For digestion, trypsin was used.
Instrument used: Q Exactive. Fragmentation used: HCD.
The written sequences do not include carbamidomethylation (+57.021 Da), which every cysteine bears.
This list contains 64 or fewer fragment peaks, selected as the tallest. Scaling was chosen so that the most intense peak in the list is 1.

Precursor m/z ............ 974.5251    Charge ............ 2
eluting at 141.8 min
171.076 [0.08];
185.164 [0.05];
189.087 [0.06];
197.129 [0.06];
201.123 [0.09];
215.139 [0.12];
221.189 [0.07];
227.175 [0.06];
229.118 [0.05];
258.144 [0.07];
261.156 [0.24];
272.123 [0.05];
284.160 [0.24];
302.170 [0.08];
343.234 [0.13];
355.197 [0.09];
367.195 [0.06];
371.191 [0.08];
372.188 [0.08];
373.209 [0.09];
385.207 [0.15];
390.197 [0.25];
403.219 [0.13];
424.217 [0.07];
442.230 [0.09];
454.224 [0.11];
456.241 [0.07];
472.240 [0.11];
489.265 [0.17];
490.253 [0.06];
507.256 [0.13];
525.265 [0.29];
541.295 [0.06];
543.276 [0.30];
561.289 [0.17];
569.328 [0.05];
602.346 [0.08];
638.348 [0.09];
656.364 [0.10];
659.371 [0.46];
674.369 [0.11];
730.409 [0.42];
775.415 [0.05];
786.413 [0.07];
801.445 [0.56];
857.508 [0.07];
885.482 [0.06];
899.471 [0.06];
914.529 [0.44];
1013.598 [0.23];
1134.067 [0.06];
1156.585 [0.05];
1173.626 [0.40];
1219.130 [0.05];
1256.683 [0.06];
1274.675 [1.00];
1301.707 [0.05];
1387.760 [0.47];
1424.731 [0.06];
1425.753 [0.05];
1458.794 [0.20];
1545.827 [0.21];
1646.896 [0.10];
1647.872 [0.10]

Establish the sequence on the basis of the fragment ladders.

A precursor at m/z 974.5251 with charge 2+ means a neutral mass of 1947.036 Da.

The y ladder begins at 19.018 (water plus a proton) and is read from the C-terminus:
y? 261.156: +242.138 = a gap, perhaps E + L/I, or K + N
y? 390.197: +129.041 = E
y? 489.265: +99.068 = V
y? 602.346: +113.081 = L/I
y? 659.371: +57.025 = G
y? 730.409: +71.038 = A
y? 801.445: +71.036 = A
y? 914.529: +113.084 = L/I
y? 1013.598: +99.069 = V
y? 1173.626: +160.028 = C(+57.02)
y? 1274.675: +101.049 = T
y? 1387.760: +113.085 = L/I
y? 1458.794: +71.034 = A
y? 1545.827: +87.033 = S
Subtracting the last y ion from MH+: 402.22 = an open gap

b series read N-terminus first; origin at a proton (1.007):
b2 189.087: +188.080 = a gap, perhaps G + M, or S + T
b3 302.170: +113.083 = L/I
b4 403.219: +101.049 = T
b5 490.253: +87.034 = S
b6 561.289: +71.036 = A
b7 674.369: +113.080 = L/I
b8 775.415: +101.046 = T

Putting the steps together: [gap 188.080]LTSALTCVLAAGLVE[gap 242.138]. This is not a full sequence. Leu and Ile weigh the same, so both are written L.

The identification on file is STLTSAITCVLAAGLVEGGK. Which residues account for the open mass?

ST accounts for the 188.080 gap (calc. 188.080).
GGK accounts for the 242.138 gap (calc. 242.138).
The whole peptide comes to 1947.035 Da, against 1947.036 measured.

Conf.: 0.99
Fragment assignments: 1274.675 = y13 | 801.445 = y9 | 1387.760 = y14 | 659.371 = y7 | 914.529 = y10 | 730.409 = y8 | 1173.626 = y12 | 543.276 = b6-H2O | 390.197 = y4 | 284.160 = b3-H2O | 261.156 = y3 | 1013.598 = y11 | 1545.827 = y16 | 1458.794 = y15 | 561.289 = b6 | 489.265 = y5 | 385.207 = b4-H2O | 403.219 = b4 | 215.139 = int TL | 674.369 = b7 | 472.240 = b5-H2O | 656.364 = b7-H2O | 373.209 = int LTSA | 201.123 = int VE-CO | 372.188 = y4-H2O | 602.346 = y6 | 171.076 = b2-H2O | 302.170 = b3 | 189.087 = b2 | 490.253 = b5 | 197.129 = int TL-H2O | 229.118 = int VE | 775.415 = b8